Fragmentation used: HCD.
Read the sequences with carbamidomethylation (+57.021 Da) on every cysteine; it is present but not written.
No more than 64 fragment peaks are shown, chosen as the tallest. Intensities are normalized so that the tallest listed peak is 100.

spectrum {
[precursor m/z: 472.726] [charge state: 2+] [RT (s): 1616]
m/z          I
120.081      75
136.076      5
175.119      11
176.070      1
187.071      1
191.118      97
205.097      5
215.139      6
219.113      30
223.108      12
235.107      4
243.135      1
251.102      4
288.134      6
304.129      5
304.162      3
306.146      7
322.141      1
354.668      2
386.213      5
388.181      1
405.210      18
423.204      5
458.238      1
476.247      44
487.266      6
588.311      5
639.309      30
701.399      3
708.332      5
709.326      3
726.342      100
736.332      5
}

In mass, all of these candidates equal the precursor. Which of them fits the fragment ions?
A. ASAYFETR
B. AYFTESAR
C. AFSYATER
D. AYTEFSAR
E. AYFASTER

Selected: C, AFSYATER.

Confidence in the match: 99%
Peak labels:
120.081,immonium F
136.076,immonium Y
175.119,y1
191.118,a2
219.113,b2
223.108,int(SY-CO)
235.107,int(FS)
251.102,int(SY)
288.134,b3-H2O
304.129,int(SYA-H2O)
304.162,y2
306.146,b3
322.141,int(SYA)
354.668,y6-H2O^2
388.181,y3-NH3
405.210,y3
458.238,y4-H2O
476.247,y4
639.309,y5
708.332,y6-H2O
726.342,y6